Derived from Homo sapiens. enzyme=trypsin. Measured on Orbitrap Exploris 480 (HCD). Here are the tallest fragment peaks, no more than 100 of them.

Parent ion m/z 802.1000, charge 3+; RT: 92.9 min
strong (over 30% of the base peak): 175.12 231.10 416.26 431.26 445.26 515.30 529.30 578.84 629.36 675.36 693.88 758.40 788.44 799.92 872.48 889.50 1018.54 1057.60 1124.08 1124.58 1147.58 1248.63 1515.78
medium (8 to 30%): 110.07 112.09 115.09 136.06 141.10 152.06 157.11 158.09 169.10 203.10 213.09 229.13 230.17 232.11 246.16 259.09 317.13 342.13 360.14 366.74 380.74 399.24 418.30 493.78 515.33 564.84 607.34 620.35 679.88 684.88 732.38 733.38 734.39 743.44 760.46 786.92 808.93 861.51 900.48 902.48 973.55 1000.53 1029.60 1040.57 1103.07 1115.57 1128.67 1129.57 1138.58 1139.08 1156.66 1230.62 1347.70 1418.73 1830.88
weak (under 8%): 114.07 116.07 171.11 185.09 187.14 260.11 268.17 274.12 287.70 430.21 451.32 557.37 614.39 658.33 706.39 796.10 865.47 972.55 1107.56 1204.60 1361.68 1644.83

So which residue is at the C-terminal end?
R, arginine.

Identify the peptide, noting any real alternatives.
[+304.2071]-IRGEEPAVTEETLC[+57.0215]VGLAR - high, 99%

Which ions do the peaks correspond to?
175.12 = y1, 246.16 = y2, 416.26 = y4, 515.33 = y5, 675.36 = y6, 788.44 = y7, 1018.54 = y9, 1147.58 = y10, 1248.63 = y11, 1347.70 = y12, 1418.73 = y13, 1644.83 = y15, 1830.88 = y17, 418.30 = b1, 287.70 = b2²⁺, 760.46 = b4, 380.74 = b4²⁺, 445.26 = b5²⁺, 493.78 = b6²⁺, 1057.60 = b7, 529.30 = b7²⁺, 1156.66 = b8, 578.84 = b8²⁺, 629.36 = b9²⁺, 693.88 = b10²⁺, 1515.78 = b11, 758.40 = b11²⁺, 808.93 = b12²⁺, 865.47 = b13²⁺, 157.11 = y1-H2O, 158.09 = y1-NH3, 229.13 = y2-NH3, 399.24 = y4-NH3, 658.33 = y6-NH3, 1000.53 = y9-H2O, 1129.57 = y10-H2O, 1230.62 = y11-H2O, 557.37 = b2-NH3, 614.39 = b3-NH3, 743.44 = b4-NH3, 872.48 = b5-NH3, 1040.57 = b7-NH3, 620.35 = b9-H2O²⁺, 684.88 = b10-H2O²⁺, 799.92 = b12-H2O²⁺, 1029.60 = a7, 1128.67 = a8, 796.10 = prec-H2O³⁺, 141.10 = PA-CO internal, 169.10 = PA internal, 171.11 = AV internal, 203.10 = TE-CO internal, 213.09 = TE-H2O internal, 231.10 = TE internal, 232.11 = C[+57.0215]V-CO internal, 259.09 = EE internal, 260.11 = C[+57.0215]V internal, 268.17 = PAV internal, 274.12 = LC[+57.0215] internal, 317.13 = C[+57.0215]VG internal, 342.13 = TEE-H2O internal, 360.14 = TEE internal, 430.21 = LC[+57.0215]VG internal, 112.09 = immonium R-NH3

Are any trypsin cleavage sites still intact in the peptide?
1, namely after R2.

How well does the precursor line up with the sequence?
The m/z should be 802.0990 in theory, so the error is +1.2 ppm.

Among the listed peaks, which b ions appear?
b1, b2, b4, b5, b6, b7, b8, b9, b10, b11, b12 and b13.

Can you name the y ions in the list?
y1, y2, y4, y5, y6, y7, y9, y10, y11, y12, y13, y15 and y17.